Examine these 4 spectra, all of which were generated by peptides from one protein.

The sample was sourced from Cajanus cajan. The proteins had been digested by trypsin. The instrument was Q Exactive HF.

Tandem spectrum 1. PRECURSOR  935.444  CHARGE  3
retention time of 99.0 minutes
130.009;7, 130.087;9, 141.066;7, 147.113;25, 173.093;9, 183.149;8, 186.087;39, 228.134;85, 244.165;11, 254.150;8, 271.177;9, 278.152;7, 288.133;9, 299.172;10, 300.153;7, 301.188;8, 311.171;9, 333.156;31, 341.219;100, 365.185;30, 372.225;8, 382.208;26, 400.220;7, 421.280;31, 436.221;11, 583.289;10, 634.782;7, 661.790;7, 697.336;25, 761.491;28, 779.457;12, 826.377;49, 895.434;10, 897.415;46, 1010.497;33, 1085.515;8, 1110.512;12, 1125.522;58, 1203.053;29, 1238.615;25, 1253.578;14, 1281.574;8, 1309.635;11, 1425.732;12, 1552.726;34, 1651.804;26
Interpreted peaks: y1 (147.113); y2 (278.152); y3 (365.185); y4 (436.221); y5 (583.289); y6 (697.336); y7 (826.377); y8 (897.415); y9 (1010.497); y10 (1125.522); y11 (1238.615); y12 (1309.635); y14 (1552.726); y15 (1651.804); y21++ (1110.512); y23++ (1203.053); y24++ (1253.578); b3 (228.134); b4 (299.172); b5 (400.220); y1-NH3 (130.087); b5-H2O (382.208); a4 (271.177); a5 (372.225); internal-AT (173.093); internal-AID (300.153)
Hits:
  GGLATGQGTDASHVNEAIDLAENFASMK: 99%
Further peaks fit a co-eluting peptide: ANFLSADDFEPPLIPPK/2 at m/z 935.98, with b2 (186.087); y2 (244.165); b3 (333.156); y3 (341.219); y7 (761.491); y13 (1425.732)

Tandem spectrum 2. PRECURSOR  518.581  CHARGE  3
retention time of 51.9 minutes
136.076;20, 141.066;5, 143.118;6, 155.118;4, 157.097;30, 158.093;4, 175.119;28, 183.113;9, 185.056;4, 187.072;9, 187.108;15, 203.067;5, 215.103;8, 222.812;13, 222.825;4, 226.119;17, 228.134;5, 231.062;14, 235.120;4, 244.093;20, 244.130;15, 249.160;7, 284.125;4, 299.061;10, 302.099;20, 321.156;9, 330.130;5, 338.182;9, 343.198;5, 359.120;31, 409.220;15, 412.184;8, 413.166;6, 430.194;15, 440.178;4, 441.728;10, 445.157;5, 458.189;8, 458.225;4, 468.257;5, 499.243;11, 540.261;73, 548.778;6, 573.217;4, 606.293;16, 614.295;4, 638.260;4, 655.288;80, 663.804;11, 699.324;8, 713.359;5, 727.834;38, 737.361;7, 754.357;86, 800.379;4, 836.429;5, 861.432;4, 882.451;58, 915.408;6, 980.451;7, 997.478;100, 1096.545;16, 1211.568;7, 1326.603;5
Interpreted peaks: y1 (175.119); y2 (338.182); y3 (409.220); y4 (540.261); y5 (655.288); y6 (754.357); y7 (882.451); y7++ (441.728); y8 (997.478); y8++ (499.243); y9 (1096.545); y9++ (548.778); y10 (1211.568); y10++ (606.293); y11 (1326.603); y11++ (663.804); y12++ (699.324); y13++ (727.834); b2 (157.097); b3 (228.134); b5 (458.189); b8 (800.379); y1-NH3 (158.093); y2-NH3 (321.156); y5-NH3 (638.260); y8-NH3 (980.451); b5-H2O (440.178); a5 (430.194); internal-AD (187.072); internal-DV-CO (187.108); internal-DD-CO (203.067); internal-DV (215.103); internal-DD (231.062); internal-GAD (244.093); internal-DK (244.130); internal-ADD (302.099); internal-DDV (330.130); internal-VDK (343.198); internal-GADD (359.120); internal-DDVD (445.157); internal-DVDK (458.225); Imm-Y (136.076)
Hits:
  VGADDVDKVDMAYR: 99%

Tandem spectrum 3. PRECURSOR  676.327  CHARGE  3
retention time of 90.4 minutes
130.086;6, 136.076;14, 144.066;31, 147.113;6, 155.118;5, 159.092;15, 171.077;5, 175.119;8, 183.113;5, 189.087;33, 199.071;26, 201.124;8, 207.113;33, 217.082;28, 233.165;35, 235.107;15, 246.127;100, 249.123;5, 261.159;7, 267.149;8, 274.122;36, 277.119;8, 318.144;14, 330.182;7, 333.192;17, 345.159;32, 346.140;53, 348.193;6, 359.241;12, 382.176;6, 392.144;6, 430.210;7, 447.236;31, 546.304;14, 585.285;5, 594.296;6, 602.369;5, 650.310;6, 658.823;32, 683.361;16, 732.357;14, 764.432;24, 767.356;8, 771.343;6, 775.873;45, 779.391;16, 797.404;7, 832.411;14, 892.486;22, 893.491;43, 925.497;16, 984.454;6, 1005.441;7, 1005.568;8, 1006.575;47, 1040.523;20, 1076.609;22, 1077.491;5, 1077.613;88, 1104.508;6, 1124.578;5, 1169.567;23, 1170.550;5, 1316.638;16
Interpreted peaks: y1 (147.113); y2 (333.192); y3 (447.236); y4 (546.304); y5 (683.361); y6 (797.404); y7 (925.497); y8 (1040.523); y9 (1169.567); y9++ (585.285); y10 (1316.638); y10++ (658.823); y11++ (732.357); y12++ (775.873); y13++ (832.411); b2 (217.082); y1-NH3 (130.086); y3-NH3 (430.210); y10-NH3++ (650.310); y12-NH3++ (767.356); b2-H2O (199.071); b3-H2O (346.140); a2 (189.087); internal-FIS-H2O (330.182); internal-FIS (348.193); internal-SFF (382.176); internal-FED (392.144); Imm-W (159.092)
Hits:
  DTFISFFEDKNHVNWK: 99%

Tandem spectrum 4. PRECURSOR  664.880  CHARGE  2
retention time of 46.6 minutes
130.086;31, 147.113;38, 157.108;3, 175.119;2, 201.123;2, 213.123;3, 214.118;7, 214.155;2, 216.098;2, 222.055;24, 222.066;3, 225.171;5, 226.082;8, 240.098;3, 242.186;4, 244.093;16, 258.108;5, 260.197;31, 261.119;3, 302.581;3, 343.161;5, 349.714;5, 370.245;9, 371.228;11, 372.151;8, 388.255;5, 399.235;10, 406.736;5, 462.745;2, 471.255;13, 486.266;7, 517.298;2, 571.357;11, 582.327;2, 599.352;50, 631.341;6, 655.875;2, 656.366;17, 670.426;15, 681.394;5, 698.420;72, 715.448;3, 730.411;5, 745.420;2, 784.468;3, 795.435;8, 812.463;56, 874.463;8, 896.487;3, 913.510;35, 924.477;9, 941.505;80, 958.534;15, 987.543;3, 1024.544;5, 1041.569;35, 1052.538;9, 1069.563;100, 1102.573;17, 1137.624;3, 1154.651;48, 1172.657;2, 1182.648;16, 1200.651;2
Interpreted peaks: y1 (147.113); y2 (260.197); y3 (388.255); y4 (517.298); y5 (631.341); y6 (730.411); y10 (1172.657); b3 (399.235); b4 (486.266); b5 (599.352); b6 (698.420); b6++ (349.714); b7 (812.463); b7++ (406.736); b8 (941.505); b8++ (471.255); b9 (1069.563); b10 (1182.648); y1-NH3 (130.086); y2-H2O (242.186); y3-H2O (370.245); y3-NH3 (371.228); y10-H2O (1154.651); b5-NH3 (582.327); b6-NH3 (681.394); b7-NH3 (795.435); b8-NH3 (924.477); b8-NH3++ (462.745); b9-NH3 (1052.538); a5 (571.357); a6 (670.426); a7 (784.468); a8 (913.510); a9 (1041.569); precursor-H2O++ (655.875); precursor-NH3++ (656.366); internal-SI (201.123); internal-VN (214.118); internal-NE-CO (216.098); internal-NE-H2O (226.082); internal-EQ-H2O (240.098); internal-NE (244.093); internal-EQ (258.108); internal-VNE (343.161); internal-NEQ (372.151)
Hits:
  RIESIVNEQIK: 99%
Further peaks fit a co-eluting peptide: VKDIELQVTER/2 at m/z 665.37, with y1 (175.119); y6 (745.420); y7 (874.463); y8 (987.543); y9 (1102.573)

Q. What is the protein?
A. Alanine--tRNA ligase (KK1_022008, A0A151TMU2).

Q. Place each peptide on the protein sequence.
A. DTFISFFEDKNHVNWK (64-79), VGADDVDKVDMAYR (391-404), RIESIVNEQIK (763-773), GGLATGQGTDASHVNEAIDLAENFASMK (1043-1070).

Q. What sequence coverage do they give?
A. 6% of the sequence (69 out of 1072 residues).